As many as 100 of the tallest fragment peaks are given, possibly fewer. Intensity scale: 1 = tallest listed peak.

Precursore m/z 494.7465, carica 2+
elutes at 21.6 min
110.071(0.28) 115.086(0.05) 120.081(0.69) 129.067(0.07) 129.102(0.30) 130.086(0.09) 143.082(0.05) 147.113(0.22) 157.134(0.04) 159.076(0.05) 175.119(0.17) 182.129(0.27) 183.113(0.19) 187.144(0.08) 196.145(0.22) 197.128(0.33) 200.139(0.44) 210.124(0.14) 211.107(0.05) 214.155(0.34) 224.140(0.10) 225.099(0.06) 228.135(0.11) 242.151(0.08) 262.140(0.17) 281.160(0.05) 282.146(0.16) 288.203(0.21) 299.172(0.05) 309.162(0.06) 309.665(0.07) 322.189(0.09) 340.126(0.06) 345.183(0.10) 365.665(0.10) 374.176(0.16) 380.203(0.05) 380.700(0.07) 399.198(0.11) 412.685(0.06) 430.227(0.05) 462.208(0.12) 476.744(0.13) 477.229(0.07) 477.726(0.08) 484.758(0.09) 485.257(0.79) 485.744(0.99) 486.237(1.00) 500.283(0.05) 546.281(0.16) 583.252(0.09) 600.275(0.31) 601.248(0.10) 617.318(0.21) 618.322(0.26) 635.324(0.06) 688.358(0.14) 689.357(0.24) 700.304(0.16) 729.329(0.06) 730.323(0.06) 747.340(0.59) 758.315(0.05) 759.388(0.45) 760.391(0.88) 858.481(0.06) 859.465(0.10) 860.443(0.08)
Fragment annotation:
mz,ion
110.071,immonium H
120.081,immonium F
129.102,y1-18
130.086,y1-17
147.113,y1
214.155,a2
224.140,b2-18
225.099,int. SH
242.151,b2
262.140,y2
340.126,int. SHD
365.665,y6-17^2
374.176,y6^2
399.198,y3
412.685,b7-18^2
485.257,b4-18
485.744,p-18^2
486.237,y4
583.252,y5-17
600.275,y5
729.329,y6-18
730.323,y6-17
747.340,y6
860.443,y7
Best candidate: QLFNSHDK, 0.99
Modifications: none
Calculated monoisotopic mass: 987.4774 Da
Matched intensity: 51%
Bond coverage: 7 of 7
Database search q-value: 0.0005
Residues whose order the peaks leave open: none

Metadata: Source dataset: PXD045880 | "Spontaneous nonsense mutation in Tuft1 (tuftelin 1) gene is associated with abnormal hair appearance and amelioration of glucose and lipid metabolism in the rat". Sample species: Rattus norvegicus. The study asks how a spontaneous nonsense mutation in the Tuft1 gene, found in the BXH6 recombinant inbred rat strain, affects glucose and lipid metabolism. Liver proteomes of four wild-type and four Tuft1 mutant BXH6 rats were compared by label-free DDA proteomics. Conditions of this sample: strain: BXH6 recombinant inbred; material: liver; genotype: wild type. Digest: trypsin. Measured on Orbitrap Exploris 480 (HCD).